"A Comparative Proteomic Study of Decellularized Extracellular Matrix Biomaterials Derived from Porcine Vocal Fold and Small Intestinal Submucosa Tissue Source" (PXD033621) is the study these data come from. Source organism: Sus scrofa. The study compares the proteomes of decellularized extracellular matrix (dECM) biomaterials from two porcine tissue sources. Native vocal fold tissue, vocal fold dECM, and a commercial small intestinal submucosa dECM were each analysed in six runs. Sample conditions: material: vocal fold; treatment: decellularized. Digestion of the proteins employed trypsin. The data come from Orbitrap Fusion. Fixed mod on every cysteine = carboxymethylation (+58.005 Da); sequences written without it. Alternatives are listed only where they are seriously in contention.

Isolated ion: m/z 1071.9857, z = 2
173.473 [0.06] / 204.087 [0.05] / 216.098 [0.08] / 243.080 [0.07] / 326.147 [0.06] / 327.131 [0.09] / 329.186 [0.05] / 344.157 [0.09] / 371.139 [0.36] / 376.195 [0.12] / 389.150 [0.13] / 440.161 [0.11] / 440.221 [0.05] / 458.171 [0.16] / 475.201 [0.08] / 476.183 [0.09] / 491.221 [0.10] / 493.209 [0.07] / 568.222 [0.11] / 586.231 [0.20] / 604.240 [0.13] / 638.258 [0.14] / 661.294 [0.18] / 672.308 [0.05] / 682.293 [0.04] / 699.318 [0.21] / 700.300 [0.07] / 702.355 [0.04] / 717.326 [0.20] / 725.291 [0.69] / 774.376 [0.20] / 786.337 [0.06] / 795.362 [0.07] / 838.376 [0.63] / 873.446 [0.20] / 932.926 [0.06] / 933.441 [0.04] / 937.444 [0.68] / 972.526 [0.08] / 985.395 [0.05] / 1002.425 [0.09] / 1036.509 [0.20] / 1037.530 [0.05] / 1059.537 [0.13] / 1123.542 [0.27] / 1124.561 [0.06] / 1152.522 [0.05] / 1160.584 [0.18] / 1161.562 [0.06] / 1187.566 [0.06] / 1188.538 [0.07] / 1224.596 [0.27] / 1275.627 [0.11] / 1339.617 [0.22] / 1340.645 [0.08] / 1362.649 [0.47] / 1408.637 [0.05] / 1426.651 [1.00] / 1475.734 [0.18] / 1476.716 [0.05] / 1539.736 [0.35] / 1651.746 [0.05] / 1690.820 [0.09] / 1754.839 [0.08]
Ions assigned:
* 376.195 = y3 +NSR
* 491.221 = y4 +D
* 638.258 = y5 +M[Oxidation]
* 725.291 = y6 +S
* 838.376 = y7 +L
* 937.444 = y8 +V
* 1036.509 = y9 +V
* 1123.542 = y10 +S
* 1224.596 = y11 +T
* 1339.617 = y12 +D
* 1426.651 = y13 +S
* 1539.736 = y14 +I
* 1754.839 = y16 +SQ
* 389.150 = b3 +EMQ
* 476.183 = b4 +S
* 604.240 = b5 +Q
* 717.326 = b6 +I
* 661.294 = y6-CH4SO
* 774.376 = y7-CH4SO
* 873.446 = y8-CH4SO
* 1275.627 = y12-CH4SO
* 1362.649 = y13-CH4SO
* 1408.637 = y13-H2O
* 1475.734 = y14-CH4SO
* 1690.820 = y16-CH4SO
* 933.441 = y17-NH3++
* 243.080 = b2-H2O
* 371.139 = b3-H2O
* 458.171 = b4-H2O
* 586.231 = b5-H2O
* 699.318 = b6-H2O
* 700.300 = b6-NH3
* 1002.425 = b9-H2O
* 216.098 = QS internal
* 326.147 = QSQ-H2O internal
* 344.157 = QSQ internal
* 475.201 = MQSQ internal
Sequence: EMQSQISDTSVVLSM[Oxidation]DNSR 99%
Molecular formula: C84H143N25O36S2; Theoretical neutral mass: 2141.9569 Da; Cleavages seen: 14 of 18; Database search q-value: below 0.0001; Residues the ladder does not order: E1-Q3, N17-R19